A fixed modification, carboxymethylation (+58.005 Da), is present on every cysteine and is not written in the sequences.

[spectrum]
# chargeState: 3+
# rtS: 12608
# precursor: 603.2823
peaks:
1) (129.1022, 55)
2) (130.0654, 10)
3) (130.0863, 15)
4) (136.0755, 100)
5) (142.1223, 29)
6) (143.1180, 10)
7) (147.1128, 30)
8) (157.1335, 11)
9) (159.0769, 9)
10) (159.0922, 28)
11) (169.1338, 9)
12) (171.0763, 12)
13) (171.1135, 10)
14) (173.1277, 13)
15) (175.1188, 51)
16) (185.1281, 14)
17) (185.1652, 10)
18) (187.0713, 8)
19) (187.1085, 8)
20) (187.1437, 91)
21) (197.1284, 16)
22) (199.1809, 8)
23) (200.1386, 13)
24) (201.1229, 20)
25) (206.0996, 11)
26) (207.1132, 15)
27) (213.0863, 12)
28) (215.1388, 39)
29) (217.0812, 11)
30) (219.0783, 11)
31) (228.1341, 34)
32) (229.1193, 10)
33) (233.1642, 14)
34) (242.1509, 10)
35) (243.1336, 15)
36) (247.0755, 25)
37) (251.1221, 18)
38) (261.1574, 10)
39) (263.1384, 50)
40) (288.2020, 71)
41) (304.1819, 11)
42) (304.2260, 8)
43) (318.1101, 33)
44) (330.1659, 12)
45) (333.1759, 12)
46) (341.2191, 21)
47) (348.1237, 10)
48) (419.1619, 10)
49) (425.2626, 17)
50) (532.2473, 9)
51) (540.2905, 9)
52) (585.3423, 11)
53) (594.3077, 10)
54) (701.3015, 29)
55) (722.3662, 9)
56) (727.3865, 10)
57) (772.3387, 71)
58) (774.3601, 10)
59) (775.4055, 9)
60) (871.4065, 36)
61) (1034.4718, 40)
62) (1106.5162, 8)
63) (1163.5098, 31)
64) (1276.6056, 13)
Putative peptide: ITDMALEYVACDLHR, confident, 99%
PTMs: only the fixed ones | Calculated mass: 1806.8281 Da | Intensity explained: 59% | Cleavages seen: 11 of 14 | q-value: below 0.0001 | Neutral mass: 1806.825 Da | Order not fixed by the main ion series: I1-T2, M4-A5, L13-H14
Fragment assignments:
- 136.0755: imm(Y)
- 143.1180: internal VA-CO
- 157.1335: internal AL-CO
- 171.1135: internal VA
- 175.1188: y(1)
- 185.1281: internal AL
- 187.1437: a(2)
- 197.1284: b(2)-H2O
- 201.1229: internal DL-CO
- 215.1388: b(2)
- 217.0812: internal TD
- 219.0783: internal DM-CO
- 229.1193: internal DL
- 243.1336: internal LE
- 247.0755: internal DM
- 263.1384: internal YV
- 318.1101: internal DMA
- 330.1659: b(3)
- 348.1237: internal TDM
- 419.1619: internal TDMA
- 425.2626: y(3)
- 532.2473: b(5)
- 540.2905: y(4)
- 701.3015: y(5)
- 772.3387: y(6)
- 774.3601: b(7)
- 871.4065: y(7)
- 1034.4718: y(8)
- 1163.5098: y(9)
- 1276.6056: y(10)

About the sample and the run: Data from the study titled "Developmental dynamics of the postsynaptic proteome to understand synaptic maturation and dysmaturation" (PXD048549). The study covers Callithrix jacchus and Mus musculus. Recorded for this sample: health: normal; time: adult; extract: postsynaptic density fraction. enzyme=trypsin. The spectra come from Q Exactive HF-X, and fragmentation was by HCD.